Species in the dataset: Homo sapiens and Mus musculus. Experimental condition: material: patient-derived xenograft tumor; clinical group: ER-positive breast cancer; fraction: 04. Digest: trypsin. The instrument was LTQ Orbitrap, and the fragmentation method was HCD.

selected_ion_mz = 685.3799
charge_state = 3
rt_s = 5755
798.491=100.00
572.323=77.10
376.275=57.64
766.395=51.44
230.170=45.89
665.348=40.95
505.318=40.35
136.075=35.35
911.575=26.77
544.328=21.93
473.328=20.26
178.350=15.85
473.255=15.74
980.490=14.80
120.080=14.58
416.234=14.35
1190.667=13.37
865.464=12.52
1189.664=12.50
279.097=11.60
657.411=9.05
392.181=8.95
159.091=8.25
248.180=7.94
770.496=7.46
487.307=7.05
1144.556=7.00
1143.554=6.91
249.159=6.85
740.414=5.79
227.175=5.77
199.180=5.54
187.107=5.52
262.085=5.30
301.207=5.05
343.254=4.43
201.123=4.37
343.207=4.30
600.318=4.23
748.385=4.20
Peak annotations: 376.28 [y1+], 505.32 [y2+], 665.35 [y3+], 766.40 [y4+], 865.46 [y5+], 980.49 [y6+], 1143.55 [y7+], 301.21 [b1+], 416.23 [b2+], 473.26 [b3+], 572.32 [b4+], 798.49 [b6+], 911.58 [b7+], 1189.66 [b9+], 487.31 [y2-H2O+], 748.39 [y4-H2O+], 544.33 [a4+], 770.50 [a6+], 199.18 [LL-CO internal], 201.12 [VT internal], 227.18 [LL internal], 262.09 [TC(+57.02) internal], 279.10 [YD internal], 392.18 [LYD internal], 136.08 [Imm-Y], 230.17 [tag ion], 1144.56 [y7+ iso1], 1190.67 [b9+ iso1]
Hits:
1) (+229.16)-ADGVLLLYDVTC(+57.02)EK(+229.16) (0.99)
Mods: a TMT 6/10/11-plex tag on the N-terminus, carbamidomethylation on C12 and a TMT 6/10/11-plex tag on K14
Theoretical neutral mass: 2053.1171 Da
Bond coverage: 12 of 13
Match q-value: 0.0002